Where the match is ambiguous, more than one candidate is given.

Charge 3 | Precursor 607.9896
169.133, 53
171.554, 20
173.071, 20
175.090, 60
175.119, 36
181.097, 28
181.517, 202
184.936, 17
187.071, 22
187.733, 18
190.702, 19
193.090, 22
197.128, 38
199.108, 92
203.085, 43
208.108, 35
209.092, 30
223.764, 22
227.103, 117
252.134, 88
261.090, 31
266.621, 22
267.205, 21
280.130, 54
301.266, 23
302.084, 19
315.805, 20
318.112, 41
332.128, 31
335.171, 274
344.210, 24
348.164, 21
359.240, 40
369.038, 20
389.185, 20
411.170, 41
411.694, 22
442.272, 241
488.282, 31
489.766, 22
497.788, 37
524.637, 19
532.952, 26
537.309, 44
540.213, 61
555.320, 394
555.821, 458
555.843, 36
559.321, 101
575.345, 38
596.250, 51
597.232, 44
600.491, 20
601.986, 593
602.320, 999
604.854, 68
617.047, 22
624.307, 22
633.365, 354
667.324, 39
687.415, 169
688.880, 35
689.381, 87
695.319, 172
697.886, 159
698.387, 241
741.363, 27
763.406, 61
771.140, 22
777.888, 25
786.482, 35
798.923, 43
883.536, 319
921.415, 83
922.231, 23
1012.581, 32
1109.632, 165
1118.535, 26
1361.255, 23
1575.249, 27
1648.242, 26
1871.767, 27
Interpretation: QPAMEGVPEPVKAELAR, probability 99%
Calculated mass: 1820.9455 Da; Precursor error: +0.8 ppm; Explained intensity: 79%; Cleavages seen: 14 of 16; Protein: Uncharacterized protein (CHLRE_09g395769v5, A0A2K3DEL0); Residues the ladder does not order: Q1-P2, L15-A16
Ions assigned: y1 at 175.12; y3 at 359.24; y4 at 488.28; y5 at 559.32; y6 at 687.42; y6²⁺ at 344.21; y7 at 786.48; y8 at 883.54; y8²⁺ at 442.27; y9 at 1012.58; y10 at 1109.63; y10²⁺ at 555.32; y11²⁺ at 604.85; y12²⁺ at 633.37; y13²⁺ at 697.89; y14²⁺ at 763.41; y15²⁺ at 798.92; y15³⁺ at 532.95; y9-H2O²⁺ at 497.79; y13-H2O²⁺ at 688.88; b2-H2O at 208.11; b2-NH3 at 209.09; b3-NH3 at 280.13; b4-NH3 at 411.17; b5-NH3 at 540.21; b6-H2O at 596.25; b6-NH3 at 597.23; b7-H2O at 695.32; b9-H2O at 921.42; precursor-H2O³⁺ at 601.99; internal VP-CO at 169.13; internal AM-CO at 175.09; internal EG at 187.07; internal VP at 197.13; internal PE-CO at 199.11; internal AM at 203.09; internal PE at 227.10; internal ME at 261.09; internal MEG at 318.11; internal AME at 332.13; y10²⁺ isotope at 555.82; precursor-H2O³⁺ isotope at 602.32; y13²⁺ isotope at 698.39

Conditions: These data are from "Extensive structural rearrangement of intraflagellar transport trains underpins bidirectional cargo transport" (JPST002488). The biological source of the sample is Chlamydomonas reinhardtii. Protein cleavage by trypsin. The experiment used Orbitrap Eclipse as its mass spectrometer.